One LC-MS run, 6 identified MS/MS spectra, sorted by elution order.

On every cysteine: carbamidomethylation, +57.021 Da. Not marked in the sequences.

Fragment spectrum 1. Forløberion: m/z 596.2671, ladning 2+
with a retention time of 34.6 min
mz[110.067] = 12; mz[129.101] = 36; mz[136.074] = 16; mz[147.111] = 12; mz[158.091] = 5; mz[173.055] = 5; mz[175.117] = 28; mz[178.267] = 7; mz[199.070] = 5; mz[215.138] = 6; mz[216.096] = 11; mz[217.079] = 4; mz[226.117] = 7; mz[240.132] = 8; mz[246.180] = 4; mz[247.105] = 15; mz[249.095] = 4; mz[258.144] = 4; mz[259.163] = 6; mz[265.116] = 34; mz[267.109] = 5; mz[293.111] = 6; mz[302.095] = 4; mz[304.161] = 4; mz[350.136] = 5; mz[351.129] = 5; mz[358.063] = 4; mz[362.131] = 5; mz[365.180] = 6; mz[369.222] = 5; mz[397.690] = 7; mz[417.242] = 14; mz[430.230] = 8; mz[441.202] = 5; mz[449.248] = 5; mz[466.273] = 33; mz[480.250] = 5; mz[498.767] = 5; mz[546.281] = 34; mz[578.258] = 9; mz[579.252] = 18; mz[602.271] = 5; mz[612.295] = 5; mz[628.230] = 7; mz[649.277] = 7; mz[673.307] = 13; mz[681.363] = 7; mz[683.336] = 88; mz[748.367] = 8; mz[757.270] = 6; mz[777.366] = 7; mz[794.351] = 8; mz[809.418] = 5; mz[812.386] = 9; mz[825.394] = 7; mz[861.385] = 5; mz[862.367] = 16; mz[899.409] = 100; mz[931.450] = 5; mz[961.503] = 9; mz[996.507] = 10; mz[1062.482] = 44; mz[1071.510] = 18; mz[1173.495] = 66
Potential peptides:
  EYSEHELER - confident
Annotated peaks:
imm. Y: 136.074
y(1)-NH3: 158.091
y(1): 175.117
SE-H2O internal: 199.070
SE internal: 217.079
EH-H2O internal: 249.095
a(2): 265.116
EH internal: 267.109
b(2): 293.111
y(2): 304.161
b(3)-H2O: 362.131
y(6)-H2O²⁺: 397.690
y(3): 417.242
y(7)-H2O²⁺: 441.202
y(4): 546.281
b(5)-H2O: 628.230
y(5): 683.336
b(6)-H2O: 757.270
y(6): 812.386
y(7): 899.409
y(8): 1062.482

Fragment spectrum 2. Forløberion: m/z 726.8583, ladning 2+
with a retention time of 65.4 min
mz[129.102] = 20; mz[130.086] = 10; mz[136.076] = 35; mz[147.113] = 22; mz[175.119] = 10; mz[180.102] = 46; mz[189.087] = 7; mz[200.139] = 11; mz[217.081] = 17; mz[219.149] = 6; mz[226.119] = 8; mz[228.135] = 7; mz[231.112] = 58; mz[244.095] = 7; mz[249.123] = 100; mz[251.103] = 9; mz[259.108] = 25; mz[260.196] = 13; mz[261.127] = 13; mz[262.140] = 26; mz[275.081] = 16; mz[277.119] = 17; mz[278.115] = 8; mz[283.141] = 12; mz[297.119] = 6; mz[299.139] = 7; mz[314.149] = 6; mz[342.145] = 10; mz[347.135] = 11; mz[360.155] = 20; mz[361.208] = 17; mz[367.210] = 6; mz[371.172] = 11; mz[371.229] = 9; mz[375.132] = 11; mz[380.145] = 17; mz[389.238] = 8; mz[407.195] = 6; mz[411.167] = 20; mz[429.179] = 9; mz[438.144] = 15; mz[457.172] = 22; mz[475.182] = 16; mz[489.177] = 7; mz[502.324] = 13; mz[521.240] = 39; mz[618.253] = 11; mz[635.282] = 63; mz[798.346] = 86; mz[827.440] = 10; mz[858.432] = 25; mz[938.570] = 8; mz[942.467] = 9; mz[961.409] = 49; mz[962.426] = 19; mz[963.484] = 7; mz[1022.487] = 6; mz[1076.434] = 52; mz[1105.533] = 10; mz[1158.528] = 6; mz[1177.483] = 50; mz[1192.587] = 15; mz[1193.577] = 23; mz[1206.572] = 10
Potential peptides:
  LM(+15.99)TECNSVIEIK - fairly confident
Annotated peaks:
y(1)-H2O: 129.102
y(1)-NH3: 130.086
y(1): 147.113
y(2): 260.196
b(2): 261.127
y(3)-H2O: 371.229
y(3): 389.238
y(4): 502.324
y(10): 1192.587
Apparently also in the isolation window: EFTDYYNCVDK (2+, m/z 727.30): y(2) 262.140, b(2) 277.119, y(3) 361.208, y(4) 521.240, y(5) 635.282, y(6) 798.346, y(7) 961.409, y(8) 1076.434, y(9) 1177.483

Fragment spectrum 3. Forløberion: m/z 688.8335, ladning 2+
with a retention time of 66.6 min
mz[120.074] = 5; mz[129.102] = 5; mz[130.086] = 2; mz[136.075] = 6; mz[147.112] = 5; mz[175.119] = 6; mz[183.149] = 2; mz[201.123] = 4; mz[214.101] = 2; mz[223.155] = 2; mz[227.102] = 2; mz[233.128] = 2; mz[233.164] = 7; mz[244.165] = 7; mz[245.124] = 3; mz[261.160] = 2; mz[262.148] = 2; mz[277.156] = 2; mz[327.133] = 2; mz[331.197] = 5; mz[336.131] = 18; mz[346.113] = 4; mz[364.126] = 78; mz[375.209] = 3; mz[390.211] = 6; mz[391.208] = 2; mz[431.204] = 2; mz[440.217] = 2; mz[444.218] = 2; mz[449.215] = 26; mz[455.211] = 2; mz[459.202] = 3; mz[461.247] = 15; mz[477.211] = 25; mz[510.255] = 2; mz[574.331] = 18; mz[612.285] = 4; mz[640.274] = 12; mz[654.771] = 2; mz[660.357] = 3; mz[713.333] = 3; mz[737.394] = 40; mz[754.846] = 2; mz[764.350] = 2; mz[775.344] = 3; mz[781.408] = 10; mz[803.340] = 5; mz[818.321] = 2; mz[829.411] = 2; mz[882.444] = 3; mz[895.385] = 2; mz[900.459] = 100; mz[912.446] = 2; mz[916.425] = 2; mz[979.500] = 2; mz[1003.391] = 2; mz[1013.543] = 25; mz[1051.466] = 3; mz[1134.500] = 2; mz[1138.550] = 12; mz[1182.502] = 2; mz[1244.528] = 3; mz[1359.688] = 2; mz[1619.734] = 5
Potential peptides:
  (-17.03)-QDHIYYIAGASR - confident
Annotated peaks:
imm. Y: 136.075
y(1): 175.119
y(2)-NH3: 245.124
y(2): 262.148
IY internal: 277.156
YY internal: 327.133
a(3): 336.131
b(3)-H2O: 346.113
b(3): 364.126
y(4): 390.211
IYY internal: 440.217
y(5)-NH3: 444.218
a(4): 449.215
b(4)-H2O: 459.202
y(5): 461.247
b(4): 477.211
y(6): 574.331
b(5): 640.274
y(7): 737.394
a(6): 775.344
b(6): 803.340
y(8)-H2O: 882.444
y(8): 900.459
b(7): 916.425
y(9): 1013.543

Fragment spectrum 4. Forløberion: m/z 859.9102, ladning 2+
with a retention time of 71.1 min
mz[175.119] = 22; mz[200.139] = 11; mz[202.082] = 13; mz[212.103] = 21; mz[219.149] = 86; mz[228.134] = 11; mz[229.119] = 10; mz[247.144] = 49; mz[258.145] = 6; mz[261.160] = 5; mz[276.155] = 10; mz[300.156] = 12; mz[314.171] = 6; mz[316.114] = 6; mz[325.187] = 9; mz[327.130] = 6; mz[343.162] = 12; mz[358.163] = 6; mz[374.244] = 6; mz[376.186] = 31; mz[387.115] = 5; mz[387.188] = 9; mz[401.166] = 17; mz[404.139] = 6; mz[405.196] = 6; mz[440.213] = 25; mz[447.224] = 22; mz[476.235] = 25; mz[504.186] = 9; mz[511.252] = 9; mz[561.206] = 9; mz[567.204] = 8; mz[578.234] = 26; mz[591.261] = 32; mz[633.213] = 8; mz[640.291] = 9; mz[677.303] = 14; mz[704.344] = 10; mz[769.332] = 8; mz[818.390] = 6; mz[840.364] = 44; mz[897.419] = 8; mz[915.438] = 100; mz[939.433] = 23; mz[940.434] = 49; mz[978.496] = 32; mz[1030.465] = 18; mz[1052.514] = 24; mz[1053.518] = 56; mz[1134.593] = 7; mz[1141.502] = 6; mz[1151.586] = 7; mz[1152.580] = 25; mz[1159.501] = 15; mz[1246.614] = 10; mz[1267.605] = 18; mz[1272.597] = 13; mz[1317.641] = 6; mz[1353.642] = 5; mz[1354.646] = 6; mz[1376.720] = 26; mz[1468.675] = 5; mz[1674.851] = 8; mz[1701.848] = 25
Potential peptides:
  FVEAIEDPNIDAEEK - confident
Annotated peaks:
a(2): 219.149
b(2): 247.144
y(2)-H2O: 258.145
y(2): 276.155
VEA internal: 300.156
EAI internal: 314.171
DAE internal: 316.114
PNI internal: 325.187
DPN internal: 327.130
NID internal: 343.162
IED internal: 358.163
b(3): 376.186
y(3)-H2O: 387.188
y(3): 405.196
DPNI internal: 440.213
b(4): 447.224
y(4): 476.235
PNIDA internal: 511.252
y(5): 591.261
PNIDAE internal: 640.291
y(6): 704.344
y(7): 818.390
y(8)-H2O: 897.419
y(8): 915.438
y(9): 1030.465
y(10)-H2O: 1141.502
y(10): 1159.501
y(11): 1272.597
Apparently also in the isolation window: YSNSDVIVYVGCGER (2+, m/z 859.40): y(1) 175.119, b(5) 567.204, y(5) 578.234, y(6) 677.303, y(7) 840.364, y(8) 939.433, y(9) 1052.514, y(10) 1151.586, y(12) 1353.642

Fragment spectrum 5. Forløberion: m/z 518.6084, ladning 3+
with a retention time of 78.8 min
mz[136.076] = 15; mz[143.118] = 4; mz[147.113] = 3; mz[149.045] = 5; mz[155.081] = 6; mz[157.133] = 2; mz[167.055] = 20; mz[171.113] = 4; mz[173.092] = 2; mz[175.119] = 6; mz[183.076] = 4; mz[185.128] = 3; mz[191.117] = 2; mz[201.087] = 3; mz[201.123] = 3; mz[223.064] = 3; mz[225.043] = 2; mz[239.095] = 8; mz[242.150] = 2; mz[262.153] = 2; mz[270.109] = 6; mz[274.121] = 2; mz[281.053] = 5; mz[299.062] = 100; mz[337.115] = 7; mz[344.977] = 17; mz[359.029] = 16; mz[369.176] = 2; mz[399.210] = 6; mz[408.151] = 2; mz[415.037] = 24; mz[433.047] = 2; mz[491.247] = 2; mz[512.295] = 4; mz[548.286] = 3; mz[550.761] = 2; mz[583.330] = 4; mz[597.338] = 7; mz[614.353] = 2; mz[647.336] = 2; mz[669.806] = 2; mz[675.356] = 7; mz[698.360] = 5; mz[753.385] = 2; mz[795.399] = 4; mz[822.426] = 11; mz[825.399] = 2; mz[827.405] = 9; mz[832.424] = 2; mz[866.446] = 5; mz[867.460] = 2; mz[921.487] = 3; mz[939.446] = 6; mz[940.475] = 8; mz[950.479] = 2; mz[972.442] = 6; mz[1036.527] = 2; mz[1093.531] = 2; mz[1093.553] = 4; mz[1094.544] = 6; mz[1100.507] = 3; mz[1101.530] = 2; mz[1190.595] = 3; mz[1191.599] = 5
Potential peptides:
  GVIALCLEDGTIHR - fairly confident
Annotated peaks:
y(1): 175.119
y(9)²⁺: 550.761
y(5): 583.330
y(6): 698.360
y(7): 827.405
y(8): 940.475
y(9): 1100.507

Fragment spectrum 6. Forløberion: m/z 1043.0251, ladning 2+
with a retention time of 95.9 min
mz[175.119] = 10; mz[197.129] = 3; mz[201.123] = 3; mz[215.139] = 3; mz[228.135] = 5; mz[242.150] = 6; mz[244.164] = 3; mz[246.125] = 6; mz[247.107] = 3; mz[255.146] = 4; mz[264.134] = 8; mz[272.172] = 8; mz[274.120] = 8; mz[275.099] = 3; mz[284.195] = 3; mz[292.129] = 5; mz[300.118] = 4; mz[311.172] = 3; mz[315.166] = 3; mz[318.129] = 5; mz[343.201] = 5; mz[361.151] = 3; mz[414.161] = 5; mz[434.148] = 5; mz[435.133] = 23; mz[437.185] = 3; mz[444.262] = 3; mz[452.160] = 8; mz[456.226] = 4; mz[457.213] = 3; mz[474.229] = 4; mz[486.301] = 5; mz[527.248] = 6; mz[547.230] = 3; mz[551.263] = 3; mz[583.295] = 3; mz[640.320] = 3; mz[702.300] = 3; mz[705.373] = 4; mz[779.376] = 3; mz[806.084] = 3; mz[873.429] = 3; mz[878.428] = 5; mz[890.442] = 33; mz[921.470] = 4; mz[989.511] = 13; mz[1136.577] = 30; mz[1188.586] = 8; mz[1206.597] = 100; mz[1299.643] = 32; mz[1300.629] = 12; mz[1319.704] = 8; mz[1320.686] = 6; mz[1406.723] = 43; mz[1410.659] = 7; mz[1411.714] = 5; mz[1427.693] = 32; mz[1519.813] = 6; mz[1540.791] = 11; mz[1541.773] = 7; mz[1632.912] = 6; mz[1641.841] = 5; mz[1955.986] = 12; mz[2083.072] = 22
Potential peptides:
  INSETLQYFVGQNFTAPR - confident
Annotated peaks:
y(1): 175.119
b(2): 228.135
y(2)-NH3: 255.146
y(2): 272.172
SET-H2O internal: 300.118
b(3): 315.166
SET internal: 318.129
y(4): 444.262
b(5)-H2O: 527.248
b(6)-H2O: 640.320
y(6): 705.373
y(8)-NH3: 873.429
y(8): 890.442
y(9): 989.511
y(10): 1136.577
y(11): 1299.643
y(12)-NH3: 1410.659
y(12): 1427.693
y(13): 1540.791
y(14): 1641.841

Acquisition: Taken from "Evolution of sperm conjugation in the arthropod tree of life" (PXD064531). Conditions of this sample: organism: Cuerna striata; material: spermatostyles (pooled from several males); extract: SDS-PAGE gel slice, in-gel tryptic digest; fraction: gel slice 2. Protein cleavage by trypsin. Instrument = Orbitrap Fusion Lumos.